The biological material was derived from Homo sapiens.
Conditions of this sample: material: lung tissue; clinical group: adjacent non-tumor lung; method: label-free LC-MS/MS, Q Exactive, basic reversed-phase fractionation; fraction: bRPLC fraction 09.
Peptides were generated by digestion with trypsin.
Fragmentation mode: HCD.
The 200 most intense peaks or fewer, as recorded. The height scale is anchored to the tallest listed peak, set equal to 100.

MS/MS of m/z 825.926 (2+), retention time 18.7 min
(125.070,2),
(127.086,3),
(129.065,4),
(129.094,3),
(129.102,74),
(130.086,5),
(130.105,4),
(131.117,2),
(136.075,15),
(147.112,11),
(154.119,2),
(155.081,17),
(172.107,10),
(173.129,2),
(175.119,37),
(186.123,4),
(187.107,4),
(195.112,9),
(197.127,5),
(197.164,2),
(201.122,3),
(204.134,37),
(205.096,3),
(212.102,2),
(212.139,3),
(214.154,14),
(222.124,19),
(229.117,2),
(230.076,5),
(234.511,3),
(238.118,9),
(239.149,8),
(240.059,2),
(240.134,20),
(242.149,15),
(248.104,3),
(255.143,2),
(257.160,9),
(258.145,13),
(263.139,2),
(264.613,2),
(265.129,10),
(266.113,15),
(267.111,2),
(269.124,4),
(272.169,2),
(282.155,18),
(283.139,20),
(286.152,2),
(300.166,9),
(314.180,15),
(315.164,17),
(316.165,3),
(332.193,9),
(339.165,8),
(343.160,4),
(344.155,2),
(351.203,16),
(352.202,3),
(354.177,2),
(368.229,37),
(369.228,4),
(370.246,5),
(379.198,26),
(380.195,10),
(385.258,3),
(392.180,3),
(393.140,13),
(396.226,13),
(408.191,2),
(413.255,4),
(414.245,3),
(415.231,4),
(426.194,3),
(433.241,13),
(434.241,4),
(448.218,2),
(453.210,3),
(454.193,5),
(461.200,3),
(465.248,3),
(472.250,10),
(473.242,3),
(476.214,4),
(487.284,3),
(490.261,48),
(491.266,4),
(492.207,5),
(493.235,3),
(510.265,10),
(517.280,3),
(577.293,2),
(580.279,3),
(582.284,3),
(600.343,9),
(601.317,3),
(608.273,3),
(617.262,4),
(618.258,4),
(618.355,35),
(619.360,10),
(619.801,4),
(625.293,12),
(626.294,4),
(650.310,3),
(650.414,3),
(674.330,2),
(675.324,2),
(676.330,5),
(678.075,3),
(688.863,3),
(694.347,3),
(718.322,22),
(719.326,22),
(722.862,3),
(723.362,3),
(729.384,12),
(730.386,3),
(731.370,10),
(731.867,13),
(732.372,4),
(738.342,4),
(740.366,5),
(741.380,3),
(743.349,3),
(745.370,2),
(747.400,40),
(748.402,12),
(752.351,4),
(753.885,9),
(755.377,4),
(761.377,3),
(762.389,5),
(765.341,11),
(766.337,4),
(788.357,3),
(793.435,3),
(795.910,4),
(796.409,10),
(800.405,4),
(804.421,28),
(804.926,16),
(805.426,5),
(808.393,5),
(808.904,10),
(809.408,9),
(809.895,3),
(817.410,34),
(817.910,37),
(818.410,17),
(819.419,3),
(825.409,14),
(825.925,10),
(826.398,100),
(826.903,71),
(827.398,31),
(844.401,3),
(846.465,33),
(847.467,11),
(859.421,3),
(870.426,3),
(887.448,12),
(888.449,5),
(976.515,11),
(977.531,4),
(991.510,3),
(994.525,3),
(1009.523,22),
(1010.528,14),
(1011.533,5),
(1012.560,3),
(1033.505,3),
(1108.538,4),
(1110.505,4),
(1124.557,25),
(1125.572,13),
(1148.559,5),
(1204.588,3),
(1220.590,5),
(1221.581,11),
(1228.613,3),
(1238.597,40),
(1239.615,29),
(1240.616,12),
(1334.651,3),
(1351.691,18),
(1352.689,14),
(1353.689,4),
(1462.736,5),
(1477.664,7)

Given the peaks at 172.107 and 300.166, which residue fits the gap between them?
Difference 128.059, in line with glutamine (Q) (residue mass 128.059).

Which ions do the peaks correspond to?
y1-H2O 129.102; y1-NH3 130.086; y1-H2O M+1 130.105; imm(Y) 136.075; y1 147.112; b1 172.107; y2-H2O 186.123; y2-NH3 187.107; internal-VE-CO 201.122; y2 204.134; internal-QI-CO 214.154; internal-VE 229.117; internal-ND 230.076; internal-EK-H2O 240.134; internal-QI 242.149; internal-EK 258.145; internal-YV 263.139; a2 272.169; b2-H2O 282.155; b2-NH3 283.139; b2 300.166; y3-H2O 314.180; y3-NH3 315.164; y3-NH3 M+1 316.165; y3 332.193; internal-IND 343.160; internal-GTQG 344.155; a3 385.258; internal-YVE 392.180; internal-NDY 393.140; b3-NH3 396.226; b3 413.255; y4-H2O 415.231; y4 433.241; y4 M+1 434.241; y5-H2O 472.250; y5-NH3 473.242; y5 490.261; y5 M+1 491.266; internal-NDYV 492.207; b4-NH3 510.265; y6-H2O 600.343; y6 618.355; y6 M+1 619.360; y11++ 619.801; b5-NH3 625.293; b5-NH3 M+1 626.294; y7-H2O 729.384; y7-H2O M+1 730.386; y13-H2O++ 731.370; y13-NH3++ 731.867; y13-NH3++ M+1 732.372; y13++ 740.366; y7 747.400; y7 M+1 748.402; b6-NH3 788.357; prec-NH3++ 817.410; prec-NH3++ M+1 817.910; prec-NH3++ M+2 818.410; prec++ 825.925; y8 846.465; y8 M+1 847.467; y9-H2O 991.510; y9 1009.523; y9 M+1 1010.528; y9 M+2 1011.533; b8 1033.505; y10 1124.557; y11-H2O 1220.590; y11-NH3 1221.581; y11 1238.597; y12-NH3 1334.651; y12 1351.691; y12 M+1 1352.689; y12 M+2 1353.689; y13-NH3 1462.736

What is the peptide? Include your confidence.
{"[Carbamyl]-KQINDYVEKGTQGK": "99%"}

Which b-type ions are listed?
b1, b2, b3 and b8.

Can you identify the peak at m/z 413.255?
What appears at m/z 413.255 is b3, namely the first 3 residues (KQI), charge 1+.